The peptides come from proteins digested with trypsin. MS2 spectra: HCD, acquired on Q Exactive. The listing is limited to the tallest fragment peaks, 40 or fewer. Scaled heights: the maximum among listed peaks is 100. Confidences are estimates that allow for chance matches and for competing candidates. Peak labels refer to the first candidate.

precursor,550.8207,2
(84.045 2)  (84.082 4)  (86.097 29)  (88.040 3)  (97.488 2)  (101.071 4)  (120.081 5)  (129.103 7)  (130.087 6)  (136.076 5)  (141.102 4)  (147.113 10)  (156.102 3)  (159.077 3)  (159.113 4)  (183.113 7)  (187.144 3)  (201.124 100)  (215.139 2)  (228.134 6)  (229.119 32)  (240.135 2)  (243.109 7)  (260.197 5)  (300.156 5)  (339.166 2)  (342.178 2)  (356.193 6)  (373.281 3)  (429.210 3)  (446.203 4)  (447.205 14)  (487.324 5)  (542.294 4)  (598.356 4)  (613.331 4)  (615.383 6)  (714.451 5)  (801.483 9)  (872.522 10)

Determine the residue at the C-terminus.
Lysine (K)

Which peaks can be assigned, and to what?
mz,ion
147.113,y1 +K
260.197,y2 +L
373.281,y3 +L
487.324,y4 +N
615.383,y5 +Q
714.451,y6 +V
801.483,y7 +S
872.522,y8 +A
229.119,b2 +DL
300.156,b3 +A
129.103,y1-H2O
130.087,y1-NH3
598.356,y5-NH3
88.040,a1
201.124,a2
159.077,int. AS
228.134,int. VQ
243.109,int. QN
342.178,int. VQN
356.193,int. QNL
429.210,int. SVQN
84.045,imm(Q-NH3)
84.082,imm(K-NH3)
86.097,imm(L/I)
101.071,imm(Q)

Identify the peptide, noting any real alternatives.
  DLASVQNLLK: 99%

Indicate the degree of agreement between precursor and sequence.
The theoretical m/z is 550.8191, which gives an error of +2.8 ppm.

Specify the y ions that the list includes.
y1, y2, y3, y4, y5, y6, y7 and y8.

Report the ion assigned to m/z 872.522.
The m/z 872.522 peak is y8, meaning the last 8 residues (ASVQNLLK), charge 1+.

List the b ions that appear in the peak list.
b2 and b3.